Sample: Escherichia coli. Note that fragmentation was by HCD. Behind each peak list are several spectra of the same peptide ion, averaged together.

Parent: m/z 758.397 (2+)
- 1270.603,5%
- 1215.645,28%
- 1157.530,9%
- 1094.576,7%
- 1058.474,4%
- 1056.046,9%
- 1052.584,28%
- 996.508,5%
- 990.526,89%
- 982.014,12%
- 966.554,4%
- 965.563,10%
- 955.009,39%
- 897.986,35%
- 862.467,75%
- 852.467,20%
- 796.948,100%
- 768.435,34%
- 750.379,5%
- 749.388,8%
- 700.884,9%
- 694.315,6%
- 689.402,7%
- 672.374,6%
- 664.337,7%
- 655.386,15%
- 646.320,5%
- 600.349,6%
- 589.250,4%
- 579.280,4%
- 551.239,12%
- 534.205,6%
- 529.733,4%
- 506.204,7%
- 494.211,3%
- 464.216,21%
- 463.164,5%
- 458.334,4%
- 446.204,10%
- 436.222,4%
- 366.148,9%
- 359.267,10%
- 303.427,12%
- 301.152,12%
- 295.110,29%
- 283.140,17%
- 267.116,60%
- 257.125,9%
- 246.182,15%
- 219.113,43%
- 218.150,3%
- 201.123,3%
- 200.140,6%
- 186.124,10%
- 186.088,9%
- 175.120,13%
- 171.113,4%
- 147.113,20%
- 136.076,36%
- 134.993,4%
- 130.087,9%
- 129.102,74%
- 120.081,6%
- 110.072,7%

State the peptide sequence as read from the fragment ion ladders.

Precursor: m/z 758.397; charge: 2+; neutral mass: 1514.779 Da.

Beginning at water plus a proton (19.018), read the y ions from the C-terminus:
y1 147.113: +128.095 = K
y2 246.182: +99.069 = V
y3 359.267: +113.085 = L/I
y4 458.334: +99.067 = V
y6 689.402: +231.068 = perhaps C + Q (order unknown)
y7 852.467: +163.065 = Y
y8 965.563: +113.096 = L/I
y9 1052.584: +87.021 = S
y10 1215.645: +163.061 = Y
The whole peptide (MH+) lies 300.14 above the last y ion, matching perhaps H + Y, or N + W (order unknown)

b ladder from the N-terminus, baseline proton = 1.007:
b(n) 301.152: +300.145 = residues left unassigned
b(n) 464.216: +163.064 = Y
b(n) 551.239: +87.023 = S
b(n) 664.337: +113.098 = L/I
b(n) 1058.474: +394.137 = residues left unassigned
b(n) 1157.530: +99.056 = V
b(n) 1270.603: +113.073 = L/I
End of the b ladder to MH+ - H2O: 227.17 = perhaps K + V (order unknown)

These singly charged ions give only part of the sequence: [300.145 Da]YSLY[231.068 Da]VLVK. L is written for L/I.

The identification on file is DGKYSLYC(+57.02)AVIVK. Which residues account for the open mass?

300.145 Da is DGK, whose residues add up to 300.143.
231.068 Da is C(+57.02)A, whose residues add up to 231.068.
Total: 1514.780 Da calculated, 1514.779 Da from the precursor.

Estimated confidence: firm, 99%
Annotation:
- y_1-H2O+, 129.102
- y_1-NH3+, 130.087
- imm(Y), 136.076
- y_1+, 147.113
- y_2+, 246.182
- b_3-H2O+, 283.140
- b_3+, 301.152
- y_3+, 359.267
- a_4+, 436.222
- b_4-H2O+, 446.204
- y_4+, 458.334
- b_4+, 464.216
- b_8++, 494.211
- b_9++, 529.733
- b_5+, 551.239
- b_6-H2O+, 646.320
- b_6+, 664.337
- y_11++, 672.374
- y_6+, 689.402
- y_12++, 700.884
- precursor-H2O++, 749.388
- y_7+, 852.467
- y_8+, 965.563
- y_8+ 13C, 966.554
- y_9+, 1052.584
- b_9+, 1058.474
- b_10+, 1157.530
- y_10+, 1215.645
- b_11+, 1270.603